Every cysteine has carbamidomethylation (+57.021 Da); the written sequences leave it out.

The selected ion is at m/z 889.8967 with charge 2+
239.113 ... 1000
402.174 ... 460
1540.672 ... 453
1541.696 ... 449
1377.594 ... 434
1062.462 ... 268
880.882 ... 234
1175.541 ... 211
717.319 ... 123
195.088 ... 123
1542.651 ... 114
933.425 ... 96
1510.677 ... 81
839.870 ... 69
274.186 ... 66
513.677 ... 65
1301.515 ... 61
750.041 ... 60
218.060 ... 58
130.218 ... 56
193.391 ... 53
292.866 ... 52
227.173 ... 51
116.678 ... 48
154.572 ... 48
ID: THYSN(+0.98)IEANESEEVR
Probability: 90%
Calculated mass: 1777.7755 Da; Precursor mass error: +1.9 ppm; Matched intensity: 71%; Taxon: Homo sapiens; Stretches of unproven order: T1-H2, S4-N5, A8-E13, V14-R15
Identified fragments:
239.113  b2
274.186  y2
402.174  b3
717.319  b6
880.882  parent-H2O++
933.425  y8
1062.462  y9
1175.541  y10
1377.594  y12
1540.672  y13

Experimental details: Derived from Homo sapiens. The sample was digested using trypsin. Peptides were fragmented with HCD.